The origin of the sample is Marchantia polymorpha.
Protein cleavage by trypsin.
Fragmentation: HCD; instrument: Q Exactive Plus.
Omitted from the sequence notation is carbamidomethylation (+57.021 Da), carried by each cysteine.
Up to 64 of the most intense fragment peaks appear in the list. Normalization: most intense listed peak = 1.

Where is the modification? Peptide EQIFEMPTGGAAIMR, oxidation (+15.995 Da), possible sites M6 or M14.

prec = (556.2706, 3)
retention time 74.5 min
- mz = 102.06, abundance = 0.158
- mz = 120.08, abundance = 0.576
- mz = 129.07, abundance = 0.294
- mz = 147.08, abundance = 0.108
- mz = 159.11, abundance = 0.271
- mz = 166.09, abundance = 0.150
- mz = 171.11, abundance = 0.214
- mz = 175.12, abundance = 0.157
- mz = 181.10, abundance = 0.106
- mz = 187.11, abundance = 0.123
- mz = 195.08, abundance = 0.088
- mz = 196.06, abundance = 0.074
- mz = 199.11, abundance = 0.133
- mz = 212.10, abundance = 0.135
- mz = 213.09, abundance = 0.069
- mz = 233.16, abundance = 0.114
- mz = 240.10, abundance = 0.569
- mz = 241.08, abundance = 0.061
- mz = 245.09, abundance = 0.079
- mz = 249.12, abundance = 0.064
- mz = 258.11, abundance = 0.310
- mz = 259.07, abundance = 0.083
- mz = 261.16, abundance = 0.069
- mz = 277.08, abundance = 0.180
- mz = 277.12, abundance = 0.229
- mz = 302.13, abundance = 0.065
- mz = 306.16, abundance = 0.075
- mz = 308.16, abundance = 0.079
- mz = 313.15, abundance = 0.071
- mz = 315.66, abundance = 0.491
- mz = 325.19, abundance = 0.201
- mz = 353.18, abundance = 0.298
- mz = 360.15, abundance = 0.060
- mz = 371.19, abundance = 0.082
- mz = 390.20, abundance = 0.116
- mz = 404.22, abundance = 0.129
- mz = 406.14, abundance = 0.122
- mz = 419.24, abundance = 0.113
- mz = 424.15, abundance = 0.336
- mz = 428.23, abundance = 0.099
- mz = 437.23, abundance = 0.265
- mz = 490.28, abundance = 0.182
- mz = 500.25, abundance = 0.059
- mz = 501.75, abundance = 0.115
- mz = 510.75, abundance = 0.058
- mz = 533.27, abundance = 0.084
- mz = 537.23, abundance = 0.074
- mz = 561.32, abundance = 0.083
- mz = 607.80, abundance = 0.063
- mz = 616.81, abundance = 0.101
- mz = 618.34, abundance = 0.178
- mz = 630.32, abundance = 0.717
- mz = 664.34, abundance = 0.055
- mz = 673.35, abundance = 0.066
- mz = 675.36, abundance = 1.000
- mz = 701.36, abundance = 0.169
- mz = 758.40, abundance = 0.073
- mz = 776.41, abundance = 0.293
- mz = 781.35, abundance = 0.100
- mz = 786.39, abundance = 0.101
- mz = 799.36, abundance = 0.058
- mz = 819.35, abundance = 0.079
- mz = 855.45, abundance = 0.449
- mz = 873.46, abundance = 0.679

The modification is located at M6, i.e. EQIFEM(ox)PTGGAAIMR. It is M6, and not M14, that fits y7 at 675.36, y8 at 776.41 and y9 at 873.46.

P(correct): 99%
Interpreted peaks: 102.06 [a1]; 120.08 [imm. F]; 129.07 [int GA]; 171.11 [int PT-CO]; 175.12 [y1]; 181.10 [int PT-H2O]; 199.11 [int PT]; 233.16 [int IF-CO]; 240.10 [b2-H2O]; 241.08 [b2-NH3]; 245.09 [int M(ox)P]; 249.12 [int FE-CO]; 258.11 [b2]; 259.07 [int EM(ox)-H2O]; 261.16 [int IF]; 277.08 [int EM(ox)]; 277.12 [int FE]; 306.16 [y2]; 313.15 [int PTGG]; 353.18 [b3-H2O]; 371.19 [b3]; 390.20 [int IFE]; 406.14 [int FEM(ox)-H2O]; 419.24 [y3]; 424.15 [int FEM(ox)]; 428.23 [y9-H2O^2+]; 437.23 [y9^2+]; 490.28 [y4]; 500.25 [b4-H2O]; 501.75 [y10-H2O^2+]; 510.75 [y10^2+]; 537.23 [int IFEM(ox)]; 561.32 [y5]; 618.34 [y6]; 675.36 [y7]; 758.40 [y8-H2O]; 776.41 [y8]; 855.45 [y9-H2O]; 873.46 [y9]